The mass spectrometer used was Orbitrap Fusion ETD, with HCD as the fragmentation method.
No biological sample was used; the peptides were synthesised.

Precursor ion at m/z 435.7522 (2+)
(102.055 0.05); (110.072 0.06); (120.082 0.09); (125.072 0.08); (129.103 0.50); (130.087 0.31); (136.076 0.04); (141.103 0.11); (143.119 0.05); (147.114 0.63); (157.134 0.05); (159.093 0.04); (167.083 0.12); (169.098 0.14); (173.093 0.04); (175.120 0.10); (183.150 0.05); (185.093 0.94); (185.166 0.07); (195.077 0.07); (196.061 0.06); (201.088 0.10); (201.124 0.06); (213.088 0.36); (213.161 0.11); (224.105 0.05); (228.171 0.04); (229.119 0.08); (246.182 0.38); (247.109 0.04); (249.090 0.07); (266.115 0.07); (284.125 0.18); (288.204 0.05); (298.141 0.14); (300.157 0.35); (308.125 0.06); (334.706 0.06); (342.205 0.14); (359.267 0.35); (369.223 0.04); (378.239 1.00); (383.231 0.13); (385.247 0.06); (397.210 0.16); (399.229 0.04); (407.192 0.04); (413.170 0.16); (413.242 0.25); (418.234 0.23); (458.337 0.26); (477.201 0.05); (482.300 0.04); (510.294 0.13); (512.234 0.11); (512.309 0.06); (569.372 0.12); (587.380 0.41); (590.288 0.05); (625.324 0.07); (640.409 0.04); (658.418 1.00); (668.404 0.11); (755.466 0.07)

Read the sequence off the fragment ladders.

For precursor m/z 435.7522 and charge 2+: neutral mass 869.490 Da.

Starting from water plus a proton (19.018), the y series reads from the C-terminus:
y1 147.114: +128.096 = K
y2 246.182: +99.068 = V
y3 359.267: +113.085 = L/I
y4 458.337: +99.070 = V
y5 587.380: +129.043 = E
y6 658.418: +71.038 = A
y7 755.466: +97.048 = P
Step from the last y ion to MH+: 115.03 = D

b ions in order from the N-terminus, measured from a proton (1.007):
b2 213.088: +212.081 = a gap consistent with D + P
b3 284.125: +71.037 = A
b4 413.170: +129.045 = E
b5 512.234: +99.064 = V
b6 625.324: +113.090 = L/I
MH+ - H2O - last b ion: 227.16 = a gap consistent with K + V

Answer: the peptide is DPAEVLVK, with calculated mass 869.486 Da. Telling L from I takes more than these masses.

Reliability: high, 99%
Matched peaks:
102.055 → immonium E
129.103 → y1-H2O
130.087 → y1-NH3
141.103 → int(PA-CO)
147.114 → y1
169.098 → int(PA)
173.093 → int(AE-CO)
185.093 → a2
185.166 → int(VL-CO)
195.077 → b2-H2O
201.088 → int(AE)
201.124 → int(EV-CO)
213.088 → b2
213.161 → int(VL)
228.171 → y2-H2O
229.119 → int(EV)
246.182 → y2
266.115 → b3-H2O
284.125 → b3
298.141 → int(PAE)
300.157 → int(AEV)
342.205 → int(EVL)
359.267 → y3
378.239 → y7++
397.210 → int(PAEV)
413.170 → b4
413.242 → int(AEVL)
458.337 → y4
510.294 → int(PAEVL)
512.234 → b5
569.372 → y5-H2O
587.380 → y5
625.324 → b6
640.409 → y6-H2O
658.418 → y6
755.466 → y7